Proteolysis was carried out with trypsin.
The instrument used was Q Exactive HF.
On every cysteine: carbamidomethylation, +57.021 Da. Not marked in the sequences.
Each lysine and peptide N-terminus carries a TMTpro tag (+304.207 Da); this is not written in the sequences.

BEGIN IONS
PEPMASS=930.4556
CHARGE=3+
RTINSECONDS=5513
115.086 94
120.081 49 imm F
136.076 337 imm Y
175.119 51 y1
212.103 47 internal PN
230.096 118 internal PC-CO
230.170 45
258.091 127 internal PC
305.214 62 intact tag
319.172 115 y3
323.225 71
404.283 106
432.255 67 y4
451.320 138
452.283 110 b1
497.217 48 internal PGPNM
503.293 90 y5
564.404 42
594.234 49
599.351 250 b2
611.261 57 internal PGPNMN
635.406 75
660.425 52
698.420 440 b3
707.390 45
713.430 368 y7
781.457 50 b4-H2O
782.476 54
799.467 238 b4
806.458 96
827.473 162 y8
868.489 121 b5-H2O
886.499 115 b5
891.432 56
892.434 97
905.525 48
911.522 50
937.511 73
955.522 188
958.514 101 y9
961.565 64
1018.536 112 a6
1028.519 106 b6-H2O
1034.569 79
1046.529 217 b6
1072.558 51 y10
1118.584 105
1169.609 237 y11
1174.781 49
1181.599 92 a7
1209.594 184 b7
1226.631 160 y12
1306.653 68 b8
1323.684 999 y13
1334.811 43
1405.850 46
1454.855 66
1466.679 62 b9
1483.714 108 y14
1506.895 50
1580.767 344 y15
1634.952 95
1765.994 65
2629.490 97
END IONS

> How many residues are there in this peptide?
Its length is 22 residues.

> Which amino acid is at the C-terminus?
Arginine, i.e. R.

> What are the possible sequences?
  FFVTSCYPCPGPNMNPIALGSR, confident

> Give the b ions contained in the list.
b1, b2, b3, b4, b5, b6, b7, b8 and b9.

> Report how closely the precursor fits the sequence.
The calculated m/z equals 930.4559; accordingly, the error equals -0.4 ppm.

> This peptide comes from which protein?
BCAS3 microtubule associated cell migration factor (Bcas3, A0A8I6GK77), residues 217 to 238 (other genes whose proteins hold it: 1).